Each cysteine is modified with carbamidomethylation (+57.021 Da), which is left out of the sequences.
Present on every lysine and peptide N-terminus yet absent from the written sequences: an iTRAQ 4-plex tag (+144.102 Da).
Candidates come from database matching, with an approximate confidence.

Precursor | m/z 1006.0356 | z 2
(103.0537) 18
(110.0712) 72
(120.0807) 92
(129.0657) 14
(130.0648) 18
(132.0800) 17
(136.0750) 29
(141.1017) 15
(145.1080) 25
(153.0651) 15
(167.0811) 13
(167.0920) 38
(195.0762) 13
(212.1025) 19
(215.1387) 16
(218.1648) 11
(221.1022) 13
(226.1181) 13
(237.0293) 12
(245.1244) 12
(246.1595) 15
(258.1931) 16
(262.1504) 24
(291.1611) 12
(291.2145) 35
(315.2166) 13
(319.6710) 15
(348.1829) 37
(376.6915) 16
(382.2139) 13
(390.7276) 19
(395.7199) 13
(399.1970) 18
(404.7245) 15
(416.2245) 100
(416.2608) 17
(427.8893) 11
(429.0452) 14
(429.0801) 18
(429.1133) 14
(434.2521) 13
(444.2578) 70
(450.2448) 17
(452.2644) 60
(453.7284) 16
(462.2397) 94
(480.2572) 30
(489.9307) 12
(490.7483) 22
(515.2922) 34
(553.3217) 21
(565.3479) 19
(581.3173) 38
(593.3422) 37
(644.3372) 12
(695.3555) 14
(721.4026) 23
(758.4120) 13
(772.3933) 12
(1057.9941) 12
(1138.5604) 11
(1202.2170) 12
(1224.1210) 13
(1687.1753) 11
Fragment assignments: 262.1504 = y2 +SR, 416.2245 = y4 +PG, 515.2922 = y5 +V, 644.3372 = y6 +E, 772.3933 = y7 +Q, 246.1595 = b1 +T, 480.2572 = b3 +SF, 593.3422 = b4 +I, 721.4026 = b5 +Q, 245.1244 = y2-NH3, 399.1970 = y4-NH3, 218.1648 = a1, 452.2644 = a3, 565.3479 = a4, 120.0807 = Imm-F, 136.0750 = Imm-Y, 145.1080 = cleaved tag
Leading candidate: TSFIQYLLEQEVPGSR
Confidence: 0.99
Lower-ranked matches: none
Modifications: only the fixed ones
Theoretical neutral mass: 2010.0544 Da
Share of listed intensity explained: 36%
Protein: EH domain-containing protein 2 (EHD2, Q9NZN4)
Taxon: Homo sapiens
Observed mass: 2010.057 Da
Residues whose order the peaks leave open: S2-F3, Y6-E9, P13-G14, S15-R16

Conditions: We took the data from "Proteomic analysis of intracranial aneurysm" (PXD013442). Sample origin: Homo sapiens. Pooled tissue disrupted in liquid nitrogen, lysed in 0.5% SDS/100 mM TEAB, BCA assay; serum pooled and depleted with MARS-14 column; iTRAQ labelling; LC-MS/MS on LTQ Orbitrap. Experimental condition: material: brain vessel tissue; groups in itraq mix: control and three intracranial aneurysm subgroups (pooled). Enzymatic digestion was performed using trypsin. The spectra come from LTQ Orbitrap, and fragmentation was by HCD.